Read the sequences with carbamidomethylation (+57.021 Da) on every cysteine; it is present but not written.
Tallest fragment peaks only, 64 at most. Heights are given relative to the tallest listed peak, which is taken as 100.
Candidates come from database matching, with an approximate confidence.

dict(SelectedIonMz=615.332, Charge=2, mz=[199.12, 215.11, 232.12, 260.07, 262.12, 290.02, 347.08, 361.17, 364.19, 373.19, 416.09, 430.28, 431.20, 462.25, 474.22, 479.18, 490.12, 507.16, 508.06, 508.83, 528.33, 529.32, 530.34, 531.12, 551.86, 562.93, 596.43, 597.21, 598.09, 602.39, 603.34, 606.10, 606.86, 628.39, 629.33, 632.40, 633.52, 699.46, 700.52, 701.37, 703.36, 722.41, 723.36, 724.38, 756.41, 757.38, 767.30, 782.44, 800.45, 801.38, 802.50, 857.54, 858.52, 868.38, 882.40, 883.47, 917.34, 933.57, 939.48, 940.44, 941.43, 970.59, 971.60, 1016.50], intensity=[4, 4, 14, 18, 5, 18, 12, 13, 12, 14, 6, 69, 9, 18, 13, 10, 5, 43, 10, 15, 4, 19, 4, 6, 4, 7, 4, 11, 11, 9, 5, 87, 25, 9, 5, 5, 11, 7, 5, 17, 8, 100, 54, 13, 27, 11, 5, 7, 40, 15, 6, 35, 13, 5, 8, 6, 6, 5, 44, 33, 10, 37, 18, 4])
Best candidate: CVITGAVVPEGK - almost certain, 99%
PTMs: only the fixed ones | Theoretical neutral mass: 1228.6486 Da | Matched intensity: 47% | Cleavages seen: 7 of 11 | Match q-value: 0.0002 | Protein match: Decapping nuclease (CHLRE_07g338400v5, A0A2K3DKC4) | Precursor neutral mass: 1228.649 Da
Peaks accounted for: a2 = 232.12, b2 = 260.07, b3 = 373.19, y4 = 430.28, y4+i = 431.20, b4 = 474.22, y5 = 529.32, y5+i = 530.34, b6 = 602.39, b6+i = 603.34, prec-H2O(2+) = 606.10, y6 = 628.39, y6+i = 629.33, y7 = 699.46, b7 = 701.37, y8 = 756.41, y8+i = 757.38, b8-H2O = 782.44, b8 = 800.45, b8+i = 801.38, y9 = 857.54, y9+i = 858.52, y10 = 970.59, y10+i = 971.60

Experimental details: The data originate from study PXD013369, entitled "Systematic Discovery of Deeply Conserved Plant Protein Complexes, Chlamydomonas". Sample organism: Chlamydomonas reinhardtii. Experimental condition: run type: fraction series; strain: UTEX 2337 (cell wall-less); material: whole cells; extract: nuclear extract (CelLytic PN kit); method: size exclusion fractionation (BioSep-SEC-s4000), Orbitrap Fusion; fraction: 27. The protease used was trypsin. Low-resolution MS/MS; allow 0.5 m/z on fragment masses.